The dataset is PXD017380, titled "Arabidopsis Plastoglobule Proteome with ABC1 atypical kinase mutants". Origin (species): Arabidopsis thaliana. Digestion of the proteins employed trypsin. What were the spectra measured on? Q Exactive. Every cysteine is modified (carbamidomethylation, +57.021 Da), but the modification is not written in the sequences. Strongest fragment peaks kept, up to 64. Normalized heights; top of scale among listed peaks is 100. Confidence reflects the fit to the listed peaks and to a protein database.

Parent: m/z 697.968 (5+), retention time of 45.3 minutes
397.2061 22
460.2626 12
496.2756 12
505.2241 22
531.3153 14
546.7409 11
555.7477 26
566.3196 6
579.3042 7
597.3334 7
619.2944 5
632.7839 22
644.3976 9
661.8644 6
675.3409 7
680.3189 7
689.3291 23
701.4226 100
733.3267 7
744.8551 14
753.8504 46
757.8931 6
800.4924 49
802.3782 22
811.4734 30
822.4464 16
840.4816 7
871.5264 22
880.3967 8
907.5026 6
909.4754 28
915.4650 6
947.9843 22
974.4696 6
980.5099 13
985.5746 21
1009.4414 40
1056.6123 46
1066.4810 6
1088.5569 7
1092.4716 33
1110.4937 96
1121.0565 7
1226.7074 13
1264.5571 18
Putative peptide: TPGHPENFETPGIEVTTGPLGQGIANAVGLALAEK (99%)
PTMs: none
Bond coverage: 17 of 34
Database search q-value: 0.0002
Precursor neutral mass: 3484.804 Da
Peak assignments:
  531.3153 y5
  644.3976 y6
  701.4226 y7
  800.4924 y8
  871.5264 y9
  985.5746 y10
  1056.6123 y11
  1226.7074 y13
  811.4734 y17++
  619.2944 b6
  733.3267 b7
  880.3967 b8
  1009.4414 b9
  505.2241 b9++
  1110.4937 b10
  555.7477 b10++
  1264.5571 b12
  632.7839 b12++
  689.3291 b13++
  753.8504 b14++
  1092.4716 b10-H2O
  546.7409 b10-H2O++
  680.3189 b13-H2O++
  744.8551 b14-H2O++
  496.2756 PGIEV internal